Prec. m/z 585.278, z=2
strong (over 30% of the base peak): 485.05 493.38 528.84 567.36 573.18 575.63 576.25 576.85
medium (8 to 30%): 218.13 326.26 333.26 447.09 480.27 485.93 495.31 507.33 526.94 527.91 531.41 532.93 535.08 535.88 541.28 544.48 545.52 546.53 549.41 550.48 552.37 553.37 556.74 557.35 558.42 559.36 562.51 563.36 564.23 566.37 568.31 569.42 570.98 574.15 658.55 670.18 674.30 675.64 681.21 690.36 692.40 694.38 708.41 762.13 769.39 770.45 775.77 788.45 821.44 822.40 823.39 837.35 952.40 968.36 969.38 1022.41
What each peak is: 218.13 (y2+ +AK), 333.26 (y3+ +D), 480.27 (y4+ +F), 708.41 (y6+ +EV), 822.40 (y7+ +N), 485.05 (y8++ +M(ox)), 528.84 (y9++ +S), 837.35 (b7+), 952.40 (b8+ +D), 573.18 (b5-H2O+), 690.36 (b6+ or y6-H2O+), 576.25 (precursor-H2O++), 574.15 (b5-H2O+ isotope), 823.39 (y7+ isotope)
Likeliest peptide: LSM(ox)NEVFDAK
Confidence: high, 99%
Formula: C50H80N12O18S; Calculated monoisotopic mass: 1168.5434 Da; Explained intensity: 33%; Bond coverage: 7 of 9; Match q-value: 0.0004; Observed mass: 1168.541 Da; Order not shown by the fragments: E5-V6, A9-K10

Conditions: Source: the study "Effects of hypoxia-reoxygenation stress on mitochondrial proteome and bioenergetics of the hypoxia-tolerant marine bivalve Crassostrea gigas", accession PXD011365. Biological source: Magallana gigas. Sample details: material: gill mitochondria; extract: phosphoprotein-enriched mitochondrial proteins. Protease for the digest: trypsin. Low-resolution MS/MS; allow 0.5 m/z on fragment masses.